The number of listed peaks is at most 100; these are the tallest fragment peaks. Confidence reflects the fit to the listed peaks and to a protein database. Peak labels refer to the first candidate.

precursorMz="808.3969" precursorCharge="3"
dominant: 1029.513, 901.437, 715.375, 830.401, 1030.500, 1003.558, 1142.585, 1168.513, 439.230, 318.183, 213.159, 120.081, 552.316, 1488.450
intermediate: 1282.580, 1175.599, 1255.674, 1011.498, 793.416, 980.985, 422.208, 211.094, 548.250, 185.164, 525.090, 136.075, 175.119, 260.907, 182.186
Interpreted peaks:
m/z 120.081: imm(F)
m/z 136.075: imm(Y)
m/z 175.119: y1
m/z 318.183: b3
m/z 422.208: y3-NH3
m/z 439.230: y3
m/z 552.316: y4
m/z 715.375: y5
m/z 830.401: y6
m/z 901.437: y7
m/z 1011.498: y8-H2O
m/z 1029.513: y8
m/z 1142.585: y9
m/z 1168.513: b10
m/z 1255.674: y10
Call: FGIFSEEDKDIIQADYLYTR
Reliability: confident
Molecular formula: C111H163N25O36
Calculated monoisotopic mass: 2422.1693 Da
Backbone bonds with an ion: 10 of 19
Source protein: Protein adenylyltransferase FICD (FICD, Q9BVA6)
Neutral mass: 2422.169 Da
Residues whose order the peaks leave open: F1-I3, F4-D10, Y18-T19

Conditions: Sample from Homo sapiens. The peptide ions were fragmented by HCD.